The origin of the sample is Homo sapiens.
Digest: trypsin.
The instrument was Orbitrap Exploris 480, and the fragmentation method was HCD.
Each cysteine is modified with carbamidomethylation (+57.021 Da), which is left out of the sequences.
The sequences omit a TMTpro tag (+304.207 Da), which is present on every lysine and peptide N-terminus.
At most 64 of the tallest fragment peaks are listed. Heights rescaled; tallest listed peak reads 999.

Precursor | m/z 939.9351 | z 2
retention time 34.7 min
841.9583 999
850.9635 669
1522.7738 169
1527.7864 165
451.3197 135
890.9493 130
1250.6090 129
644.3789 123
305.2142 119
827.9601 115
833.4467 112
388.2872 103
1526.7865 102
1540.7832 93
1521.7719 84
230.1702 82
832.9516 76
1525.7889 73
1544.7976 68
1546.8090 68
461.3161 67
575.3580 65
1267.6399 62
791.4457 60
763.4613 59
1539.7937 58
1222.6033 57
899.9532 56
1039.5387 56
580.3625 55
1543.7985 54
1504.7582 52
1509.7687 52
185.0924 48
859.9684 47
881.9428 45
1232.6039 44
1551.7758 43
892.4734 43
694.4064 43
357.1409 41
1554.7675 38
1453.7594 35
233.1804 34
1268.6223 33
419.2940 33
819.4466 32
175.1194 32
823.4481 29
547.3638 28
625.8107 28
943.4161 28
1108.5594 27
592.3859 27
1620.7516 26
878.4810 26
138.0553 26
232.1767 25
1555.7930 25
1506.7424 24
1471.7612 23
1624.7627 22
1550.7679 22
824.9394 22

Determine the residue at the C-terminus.
K (lysine).

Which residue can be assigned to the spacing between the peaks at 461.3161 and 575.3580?
The separation is 114.0419, consistent with asparagine (N) at residue mass 114.0429.

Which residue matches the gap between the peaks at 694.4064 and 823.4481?
The separation is 129.0417, consistent with glutamate (E) at residue mass 129.0426.

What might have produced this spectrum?
RNS(+79.97)FS(+79.97)ENEK [secure]

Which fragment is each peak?
y1 451.3197
precursor-H3PO4²⁺ 890.9493
b3-H3PO4 644.3789
intact tag 305.2142
b1 461.3161
b2 575.3580
b4-H3PO4 791.4457
y6-H3PO4 1039.5387
y2 580.3625
y5-H3PO4 892.4734
y3 694.4064
y4 823.4481
a2 547.3638

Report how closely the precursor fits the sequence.
Theoretical m/z = 939.9358, thus error = -0.8 ppm.

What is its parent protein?
Pre-mRNA-splicing factor CWC22 homolog (CWC22, Q9HCG8), residues 827 to 835.

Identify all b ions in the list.
b1 and b2.

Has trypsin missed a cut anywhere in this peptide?
Missed cleavages: 1; C-terminal to R1.